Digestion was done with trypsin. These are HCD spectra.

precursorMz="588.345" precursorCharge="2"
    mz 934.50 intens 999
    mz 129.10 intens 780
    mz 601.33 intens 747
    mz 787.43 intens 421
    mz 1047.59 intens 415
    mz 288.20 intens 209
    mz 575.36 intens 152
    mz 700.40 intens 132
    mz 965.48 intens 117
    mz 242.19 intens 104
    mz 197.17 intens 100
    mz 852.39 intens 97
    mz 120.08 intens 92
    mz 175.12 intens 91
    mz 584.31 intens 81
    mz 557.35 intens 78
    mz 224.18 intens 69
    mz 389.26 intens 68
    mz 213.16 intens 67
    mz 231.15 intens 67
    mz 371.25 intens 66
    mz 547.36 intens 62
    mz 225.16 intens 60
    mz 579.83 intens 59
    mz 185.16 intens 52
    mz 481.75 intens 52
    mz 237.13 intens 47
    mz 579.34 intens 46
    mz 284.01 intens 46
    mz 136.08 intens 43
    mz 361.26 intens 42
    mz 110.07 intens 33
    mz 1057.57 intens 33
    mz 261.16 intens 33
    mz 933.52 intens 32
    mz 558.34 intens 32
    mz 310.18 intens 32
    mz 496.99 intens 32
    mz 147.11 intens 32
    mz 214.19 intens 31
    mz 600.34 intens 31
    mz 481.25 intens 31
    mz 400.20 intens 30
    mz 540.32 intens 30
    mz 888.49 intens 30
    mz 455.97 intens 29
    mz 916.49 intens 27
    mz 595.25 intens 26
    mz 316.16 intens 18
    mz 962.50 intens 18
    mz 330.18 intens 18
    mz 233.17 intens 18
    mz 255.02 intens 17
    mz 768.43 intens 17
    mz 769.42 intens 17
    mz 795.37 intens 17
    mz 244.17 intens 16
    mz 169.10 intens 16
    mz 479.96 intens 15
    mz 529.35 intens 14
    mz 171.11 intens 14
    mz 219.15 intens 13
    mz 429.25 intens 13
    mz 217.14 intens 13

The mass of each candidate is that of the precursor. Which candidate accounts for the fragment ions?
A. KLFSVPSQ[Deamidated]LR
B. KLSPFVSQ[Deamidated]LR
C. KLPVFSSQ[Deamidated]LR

It's A: KLFSVPSQ[Deamidated]LR. The counts of b and y ions that match are 11 for A, 6 for B and 6 for C.

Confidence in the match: near certain
Identified fragments: y1 +R (175.12) | y2 +L (288.20) | y5 +PSQ[Deamidated] (601.33) | y6 +V (700.40) | y7 +S (787.43) | y8 +F (934.50) | y9 +L (1047.59) | b2 +KL (242.19) | b3 +F (389.26) | b5 +SV (575.36) | b8 +PSQ[Deamidated] (888.49) | y5-NH3 (584.31) | y7-H2O (769.42) | y8-H2O (916.49) | b2-H2O (224.18) | b2-NH3 (225.16) | b3-H2O (371.25) | b5-H2O (557.35) | a2 (214.19) | a3 (361.26) | a5 (547.36) | parent-H2O 2+ (579.34) | parent-NH3 2+ (579.83) | int LF-CO (233.17) | int LF (261.16) | immonium F (120.08)